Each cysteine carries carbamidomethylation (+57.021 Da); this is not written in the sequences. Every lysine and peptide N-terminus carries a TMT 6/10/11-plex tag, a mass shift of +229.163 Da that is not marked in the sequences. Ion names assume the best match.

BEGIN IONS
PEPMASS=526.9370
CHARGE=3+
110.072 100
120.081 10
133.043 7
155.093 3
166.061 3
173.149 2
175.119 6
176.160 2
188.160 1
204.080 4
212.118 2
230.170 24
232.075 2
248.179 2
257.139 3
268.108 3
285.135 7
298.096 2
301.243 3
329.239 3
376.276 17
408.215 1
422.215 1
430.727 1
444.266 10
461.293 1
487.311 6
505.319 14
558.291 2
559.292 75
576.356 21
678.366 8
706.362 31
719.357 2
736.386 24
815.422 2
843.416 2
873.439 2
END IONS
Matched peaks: 110.072 imm H, 559.292 b3, 706.362 b4, 736.386 y4, 230.170 cleaved tag, 576.356 y3, 376.276 y1, 505.319 y2, 444.266 b2, 120.081 imm F, 678.366 a4, 133.043 imm C(cam), 285.135 int FH, 487.311 y2-H2O, 204.080 int CA-CO, 329.239 b1, 257.139 int FH-CO, 301.243 a1, 298.096 int HC, 843.416 b5, 815.422 a5, 719.357 y4-NH3, 232.075 int CA, 873.439 y5, 422.215 b5^2
Peptide call: VDDFHCAEK
Confidence: 0.99
Modifications: only the fixed ones; Chemical formula: C63[13C]8H109N15[15N]2O21S; Theoretical neutral mass: 1577.7914 Da; Matched intensity: 93%; Bond coverage: 8 of 8; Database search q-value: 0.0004

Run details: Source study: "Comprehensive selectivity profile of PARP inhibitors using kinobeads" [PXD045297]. Taxonomy: Homo sapiens. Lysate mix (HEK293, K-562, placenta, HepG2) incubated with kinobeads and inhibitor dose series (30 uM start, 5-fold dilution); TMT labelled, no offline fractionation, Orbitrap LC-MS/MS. Digestion of the proteins employed trypsin.